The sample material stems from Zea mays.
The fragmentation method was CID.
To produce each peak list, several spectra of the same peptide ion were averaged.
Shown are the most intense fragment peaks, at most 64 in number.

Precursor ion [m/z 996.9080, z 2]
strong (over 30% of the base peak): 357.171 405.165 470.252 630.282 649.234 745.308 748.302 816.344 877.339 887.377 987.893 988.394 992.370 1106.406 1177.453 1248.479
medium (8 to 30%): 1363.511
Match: VQELC[Carbamidomethyl]DAANDEVDEN[Deamidated]DR (prob. 0.99)
Modified residues: carbamidomethylation on C5 and deamidation on N15; Molecular formula: C77H121N23O37S; Order taken from the database: V1-E3, D13-E14, N15-R17
Peak assignments: 649.234 -> y5 | 988.394 -> prec-NH3++ | 748.302 -> y6 | 357.171 -> b3 | 816.344 -> b7 | 1106.406 -> y9 | 470.252 -> b4 | 1177.453 -> y10 | 630.282 -> b5 | 745.308 -> b6 | 887.377 -> b8 | 987.893 -> prec-H2O++ | 877.339 -> y7 | 405.165 -> y3 | 992.370 -> y8 | 1248.479 -> y11 | 1363.511 -> y12